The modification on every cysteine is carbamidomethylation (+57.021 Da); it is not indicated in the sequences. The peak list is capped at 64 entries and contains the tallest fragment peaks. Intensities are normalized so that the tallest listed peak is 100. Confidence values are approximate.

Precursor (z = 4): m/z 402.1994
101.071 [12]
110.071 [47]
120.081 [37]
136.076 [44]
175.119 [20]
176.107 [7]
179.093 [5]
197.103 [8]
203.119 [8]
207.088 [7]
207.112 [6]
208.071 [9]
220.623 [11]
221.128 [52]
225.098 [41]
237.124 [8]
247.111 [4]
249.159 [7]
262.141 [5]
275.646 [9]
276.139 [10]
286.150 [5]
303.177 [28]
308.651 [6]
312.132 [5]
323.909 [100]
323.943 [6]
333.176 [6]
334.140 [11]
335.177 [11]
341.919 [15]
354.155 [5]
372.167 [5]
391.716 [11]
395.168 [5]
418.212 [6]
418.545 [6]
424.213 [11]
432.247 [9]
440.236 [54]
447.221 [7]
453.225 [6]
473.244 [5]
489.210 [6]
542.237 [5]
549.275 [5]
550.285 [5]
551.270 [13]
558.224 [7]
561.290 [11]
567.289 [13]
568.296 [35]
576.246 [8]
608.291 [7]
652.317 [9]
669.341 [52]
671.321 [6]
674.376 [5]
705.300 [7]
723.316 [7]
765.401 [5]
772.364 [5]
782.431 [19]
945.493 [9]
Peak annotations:
- imm. Q, 101.071
- imm. H, 110.071
- imm. F, 120.081
- imm. Y, 136.076
- y1+, 175.119
- internal SH-CO, 197.103
- internal SH-H2O, 207.088
- y3++, 220.623
- a2+, 221.128
- internal SH, 225.098
- y4-NH3++, 276.139
- y2-NH3+, 286.150
- y2+, 303.177
- internal SHS, 312.132
- y5++, 335.177
- internal FSH-H2O, 354.155
- internal FSH, 372.167
- y6++, 391.716
- y10+++, 424.213
- y3+, 440.236
- y11+++, 453.225
- y7++, 473.244
- internal HSTY, 489.210
- b5-H2O+, 542.237
- y4-H2O+, 550.285
- y4-NH3+, 551.270
- y9++, 567.289
- y4+, 568.296
- b11++, 652.317
- y5+, 669.341
- y6-NH3+, 765.401
- y6+, 782.431
- y7+, 945.493
Possible peptides:
* TFSHSTYLTQHQR	very high, 99%
Intensity explained: 66%
Observed mass: 1604.768 Da
Order not fixed by the main ion series: T1-F2, S5-T6

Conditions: Sample details: run type: standard. Tandem mass spectra were obtained by HCD. Sample: chemically synthesised peptides.